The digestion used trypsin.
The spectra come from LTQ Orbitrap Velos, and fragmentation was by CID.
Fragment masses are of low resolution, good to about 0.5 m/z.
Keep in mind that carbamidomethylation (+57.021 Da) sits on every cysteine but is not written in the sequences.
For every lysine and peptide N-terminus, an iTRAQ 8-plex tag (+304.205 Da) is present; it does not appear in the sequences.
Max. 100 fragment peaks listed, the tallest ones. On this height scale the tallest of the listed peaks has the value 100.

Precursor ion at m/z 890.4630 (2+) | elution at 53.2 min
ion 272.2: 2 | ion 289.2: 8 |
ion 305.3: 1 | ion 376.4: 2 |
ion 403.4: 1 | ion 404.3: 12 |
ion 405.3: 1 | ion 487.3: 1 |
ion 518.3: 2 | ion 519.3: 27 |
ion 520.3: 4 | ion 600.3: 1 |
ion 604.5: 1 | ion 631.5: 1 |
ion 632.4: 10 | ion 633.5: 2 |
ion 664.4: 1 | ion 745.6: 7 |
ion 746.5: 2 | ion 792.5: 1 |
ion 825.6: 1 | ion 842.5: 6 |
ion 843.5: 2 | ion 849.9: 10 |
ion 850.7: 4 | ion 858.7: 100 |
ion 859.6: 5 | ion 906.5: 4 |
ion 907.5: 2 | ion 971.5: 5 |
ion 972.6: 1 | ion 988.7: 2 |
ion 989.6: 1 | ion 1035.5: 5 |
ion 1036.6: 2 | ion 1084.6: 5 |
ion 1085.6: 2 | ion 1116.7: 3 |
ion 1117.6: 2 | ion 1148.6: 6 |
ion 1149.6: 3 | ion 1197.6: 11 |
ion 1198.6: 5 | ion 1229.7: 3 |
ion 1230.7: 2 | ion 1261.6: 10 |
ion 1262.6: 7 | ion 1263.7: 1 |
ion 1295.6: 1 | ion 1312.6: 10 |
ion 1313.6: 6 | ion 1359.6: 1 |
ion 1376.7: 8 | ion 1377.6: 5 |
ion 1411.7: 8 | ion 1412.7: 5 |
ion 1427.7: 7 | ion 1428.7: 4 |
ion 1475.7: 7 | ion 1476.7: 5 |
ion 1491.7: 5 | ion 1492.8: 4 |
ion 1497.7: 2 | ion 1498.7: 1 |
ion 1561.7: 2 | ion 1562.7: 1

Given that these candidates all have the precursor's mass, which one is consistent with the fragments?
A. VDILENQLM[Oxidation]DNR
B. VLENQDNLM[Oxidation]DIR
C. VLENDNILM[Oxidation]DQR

The answer is A, VDILENQLM[Oxidation]DNR. Count of matched b and y ions: 18 for A, 9 for B and 5 for C.

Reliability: very strong
Fragment assignments: y2 289.2, b1 404.3, b1 M+1 405.3, b2 519.3, b2 M+1 520.3, b3 632.4, b3 M+1 633.5, y5 664.4, b4 745.6, b4 M+1 746.5, y7 906.5, y7 M+1 907.5, b6-NH3 971.5, b6-NH3 M+1 972.6, b6 988.7, b6 M+1 989.6, y8 1035.5, y8 M+1 1036.6, b7 1116.7, b7 M+1 1117.6, y9 1148.6, y9 M+1 1149.6, b8 1229.7, b8 M+1 1230.7, y10 1261.6, y10 M+1 1262.6, y11 1376.7, y11 M+1 1377.6, b10 1491.7, b10 M+1 1492.8